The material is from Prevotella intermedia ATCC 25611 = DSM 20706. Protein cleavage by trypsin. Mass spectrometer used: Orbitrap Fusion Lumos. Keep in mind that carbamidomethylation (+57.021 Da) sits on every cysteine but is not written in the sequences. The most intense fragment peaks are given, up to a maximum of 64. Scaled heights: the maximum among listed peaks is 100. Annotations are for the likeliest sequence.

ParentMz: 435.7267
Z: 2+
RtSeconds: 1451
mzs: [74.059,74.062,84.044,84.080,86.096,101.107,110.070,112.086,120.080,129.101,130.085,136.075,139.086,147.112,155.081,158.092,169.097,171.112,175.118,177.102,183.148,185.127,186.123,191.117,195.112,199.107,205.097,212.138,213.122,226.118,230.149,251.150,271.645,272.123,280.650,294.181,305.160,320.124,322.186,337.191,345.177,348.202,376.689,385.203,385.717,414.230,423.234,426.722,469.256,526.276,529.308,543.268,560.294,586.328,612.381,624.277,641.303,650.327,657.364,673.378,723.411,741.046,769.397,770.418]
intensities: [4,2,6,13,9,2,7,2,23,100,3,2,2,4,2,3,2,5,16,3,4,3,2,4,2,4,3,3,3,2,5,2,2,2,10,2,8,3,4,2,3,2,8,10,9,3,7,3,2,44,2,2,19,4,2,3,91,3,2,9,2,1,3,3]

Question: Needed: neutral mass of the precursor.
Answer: 869.439 Da = 2 × (m/z − 1.00728).

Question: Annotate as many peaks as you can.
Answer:
mz,ion
175.118,y(1)
322.186,y(2)
469.256,y(3)
526.276,y(4)
641.303,y(5)
769.397,y(6)
385.203,y(6)^2+
230.149,b(2)
345.177,b(3)
158.092,y(1)-17
305.160,y(2)-17
624.277,y(5)-17
376.689,y(6)-17^2+
212.138,b(2)-18
213.122,b(2)-17
74.059,a(1)
426.722,precursor-18^2+
177.102,GF-28 internal
205.097,GF internal
320.124,DGF internal
84.080,imm K-17
101.107,imm K
112.086,imm R-17
120.080,imm F

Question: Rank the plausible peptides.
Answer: {"TKDGFFR": 0.99}

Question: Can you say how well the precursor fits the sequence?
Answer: The m/z calculates to 435.7271, so the error is -0.8 ppm.

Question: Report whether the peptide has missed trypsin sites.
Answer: The sequence shows 1: after K2.